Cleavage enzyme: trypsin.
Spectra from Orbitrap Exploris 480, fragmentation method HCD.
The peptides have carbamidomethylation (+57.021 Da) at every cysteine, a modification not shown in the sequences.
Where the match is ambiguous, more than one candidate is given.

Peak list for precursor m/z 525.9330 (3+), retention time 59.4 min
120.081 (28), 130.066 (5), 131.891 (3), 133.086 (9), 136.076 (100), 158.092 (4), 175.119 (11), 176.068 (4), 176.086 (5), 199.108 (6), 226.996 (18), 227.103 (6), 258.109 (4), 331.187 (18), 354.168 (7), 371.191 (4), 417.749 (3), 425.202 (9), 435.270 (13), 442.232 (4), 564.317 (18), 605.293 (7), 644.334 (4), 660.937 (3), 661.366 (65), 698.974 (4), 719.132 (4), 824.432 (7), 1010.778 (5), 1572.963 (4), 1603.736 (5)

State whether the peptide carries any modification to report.
Nope.

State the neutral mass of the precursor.
1574.777 Da, obtained as 3 × (m/z − 1.00728).

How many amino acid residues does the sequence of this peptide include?
It has 12 residues.

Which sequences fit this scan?
QELAYFYPELFR
Confidence: 99%
Lower-ranked matches: nothing close

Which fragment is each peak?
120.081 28 imm(F)
130.066 5 unassigned
131.891 3 unassigned
133.086 9 unassigned
136.076 100 imm(Y)
158.092 4 y1-NH3
175.119 11 y1
176.068 4 unassigned
176.086 5 unassigned
199.108 6 int PE-CO
226.996 18 unassigned
227.103 6 int PE
258.109 4 b2
331.187 18 y5++
354.168 7 b3-NH3
371.191 4 b3
417.749 3 unassigned
425.202 9 b4-NH3
435.270 13 y3
442.232 4 b4
564.317 18 y4
605.293 7 b5
644.334 4 y5-NH3
660.937 3 unassigned
661.366 65 y5
698.974 4 unassigned
719.132 4 unassigned
824.432 7 y6
1010.778 5 unassigned
1572.963 4 unassigned
1603.736 5 unassigned

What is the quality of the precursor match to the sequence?
We calculate m/z 525.9329, so the error is +0.2 ppm.

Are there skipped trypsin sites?
Missed cleavages: none.

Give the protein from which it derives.
Alpha-S1-casein (CSN1S1, P02662, Bos taurus), residues 155 to 166.

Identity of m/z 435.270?
That peak, m/z 435.270, is y3: the last 3 residues (LFR), charge 1+.